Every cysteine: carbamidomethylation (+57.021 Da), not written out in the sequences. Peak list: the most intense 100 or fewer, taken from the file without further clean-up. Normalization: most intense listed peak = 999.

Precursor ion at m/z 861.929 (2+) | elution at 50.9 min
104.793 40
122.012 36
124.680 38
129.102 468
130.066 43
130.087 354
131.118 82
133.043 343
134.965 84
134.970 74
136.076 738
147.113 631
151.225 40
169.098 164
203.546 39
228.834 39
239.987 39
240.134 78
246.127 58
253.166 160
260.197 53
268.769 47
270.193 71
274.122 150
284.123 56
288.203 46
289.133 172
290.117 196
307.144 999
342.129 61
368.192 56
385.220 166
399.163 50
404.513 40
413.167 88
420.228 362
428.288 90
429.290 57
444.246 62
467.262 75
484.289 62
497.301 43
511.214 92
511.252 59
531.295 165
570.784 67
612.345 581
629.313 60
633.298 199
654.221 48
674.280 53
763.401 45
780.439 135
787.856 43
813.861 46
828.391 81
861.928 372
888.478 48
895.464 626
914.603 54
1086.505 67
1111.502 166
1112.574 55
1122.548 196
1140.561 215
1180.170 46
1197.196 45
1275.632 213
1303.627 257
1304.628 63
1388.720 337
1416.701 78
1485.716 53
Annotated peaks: y1 147.11, y2 307.14, y3 420.23, y7 828.39, y10 1111.50, b2 270.19, b3 385.22, b4 484.29, b5 612.35, b7 780.44, b8 895.46, b11 1140.56, b11++ 570.78, b12 1303.63, b13 1416.70, y1-H2O 129.10, y1-NH3 130.09, y2-H2O 289.13, y2-NH3 290.12, b2-NH3 253.17, b3-NH3 368.19, b4-NH3 467.26, b10-H2O++ 511.25, b11-H2O 1122.55, a11 1112.57, a12 1275.63, a13 1388.72, precursor++ 861.93, int PA 169.10, int LC-CO 246.13, int LC 274.12, int PAD 284.12, immonium C(cam) 133.04, immonium Y 136.08, b12 13C 1304.63
Proposed sequence: IRDVQPADSGTYLCK (confident, 99%)
PTMs: only the fixed ones | Calculated mass: 1721.8407 Da | Intensity explained: 79% | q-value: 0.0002 | Source protein: CAR-like soluble protein (Gm1123, Q1RME4) | Protein's organism: Mus musculus | Precursor neutral mass: 1721.843 Da | Residues whose order the peaks leave open: I1-R2, P6-A7, S9-T11

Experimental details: Sample source (organism): Mus musculus. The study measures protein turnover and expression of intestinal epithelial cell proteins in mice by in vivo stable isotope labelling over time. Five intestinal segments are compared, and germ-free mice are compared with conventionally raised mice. Recorded for this sample: fraction: SAX fraction pH 11. Digestion enzyme: trypsin. These are HCD spectra.